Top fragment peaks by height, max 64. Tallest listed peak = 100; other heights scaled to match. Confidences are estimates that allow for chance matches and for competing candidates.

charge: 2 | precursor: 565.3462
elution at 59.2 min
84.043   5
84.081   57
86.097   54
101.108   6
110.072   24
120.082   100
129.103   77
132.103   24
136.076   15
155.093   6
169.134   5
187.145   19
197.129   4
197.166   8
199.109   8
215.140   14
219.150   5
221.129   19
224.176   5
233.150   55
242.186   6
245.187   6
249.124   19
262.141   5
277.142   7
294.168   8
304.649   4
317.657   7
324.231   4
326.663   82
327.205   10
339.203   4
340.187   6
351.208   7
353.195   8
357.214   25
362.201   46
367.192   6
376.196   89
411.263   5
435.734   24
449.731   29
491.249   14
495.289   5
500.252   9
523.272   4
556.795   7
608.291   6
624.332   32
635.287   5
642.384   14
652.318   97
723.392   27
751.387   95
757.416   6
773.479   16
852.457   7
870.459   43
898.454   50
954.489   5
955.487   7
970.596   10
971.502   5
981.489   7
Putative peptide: KLDPTKTTLL
Confidence: high, 90%
Calculated mass: 1128.6754 Da
Share of listed intensity explained: 15%
Cleavages seen: 4 of 9
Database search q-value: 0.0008
Species: Homo sapiens
Measured neutral mass: 1128.678 Da
Order taken from the database: K1-L2, P4-T8
Ion assignments:
84.081 imm K-NH3
86.097 imm L/I
101.108 a1
132.103 y1
224.176 b2-H2O
242.186 b2
245.187 y2
339.203 b3-H2O
340.187 b3-NH3
357.214 b3
773.479 y7

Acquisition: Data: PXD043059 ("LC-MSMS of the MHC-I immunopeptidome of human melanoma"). The sample derives from Homo sapiens. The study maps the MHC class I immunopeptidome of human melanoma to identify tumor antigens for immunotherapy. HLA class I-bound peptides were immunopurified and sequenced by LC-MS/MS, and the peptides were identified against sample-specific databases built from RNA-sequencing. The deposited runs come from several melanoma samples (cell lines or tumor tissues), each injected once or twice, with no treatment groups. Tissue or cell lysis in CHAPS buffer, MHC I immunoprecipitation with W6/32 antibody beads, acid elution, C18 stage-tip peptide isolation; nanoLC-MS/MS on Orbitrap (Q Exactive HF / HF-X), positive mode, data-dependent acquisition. No protease step here; the peptides were measured undigested.